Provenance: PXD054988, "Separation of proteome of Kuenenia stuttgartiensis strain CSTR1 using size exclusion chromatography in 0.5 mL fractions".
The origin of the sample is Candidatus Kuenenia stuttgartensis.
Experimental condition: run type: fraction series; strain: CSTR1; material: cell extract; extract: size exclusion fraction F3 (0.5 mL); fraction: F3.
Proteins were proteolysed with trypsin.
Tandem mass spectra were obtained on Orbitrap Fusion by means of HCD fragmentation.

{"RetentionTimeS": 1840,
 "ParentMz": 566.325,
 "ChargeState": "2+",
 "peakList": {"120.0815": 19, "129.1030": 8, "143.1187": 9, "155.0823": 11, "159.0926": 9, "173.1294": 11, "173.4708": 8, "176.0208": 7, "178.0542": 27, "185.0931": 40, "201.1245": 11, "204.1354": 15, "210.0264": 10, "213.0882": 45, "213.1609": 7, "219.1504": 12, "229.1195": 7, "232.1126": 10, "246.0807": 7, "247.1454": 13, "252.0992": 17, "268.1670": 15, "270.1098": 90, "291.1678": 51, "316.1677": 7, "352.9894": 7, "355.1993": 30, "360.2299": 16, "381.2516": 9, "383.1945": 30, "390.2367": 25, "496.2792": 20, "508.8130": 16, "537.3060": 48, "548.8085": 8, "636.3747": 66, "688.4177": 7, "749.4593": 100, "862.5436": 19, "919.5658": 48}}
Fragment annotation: y7 at 749.4593, b3 at 270.1098, y6 at 636.3747, y3 at 291.1678, y5 at 537.3060, y9 at 919.5658, b2 at 213.0882, a2 at 185.0931, a4 at 355.1993, b4 at 383.1945, y4 at 390.2367, b5 at 496.2792, immonium F at 120.0815, y8 at 862.5436, b3-H2O at 252.0992, y10^2 at 508.8130, int(LVF) at 360.2299, int(PGL) at 268.1670, y2 at 204.1354, int(VF) at 247.1454, int(VF-CO) at 219.1504, int(PG) at 155.0823, int(PGLL) at 381.2516, y1-H2O at 129.1030, int(LV) at 213.1609
Proposed peptide: DPGLLVFVSGK (very strong)
Chemical formula: C53H86N12O15 | Calculated monoisotopic mass: 1130.6336 Da | Intensity explained: 84% | Precursor neutral mass: 1130.635 Da | Order not shown by the fragments: G10-K11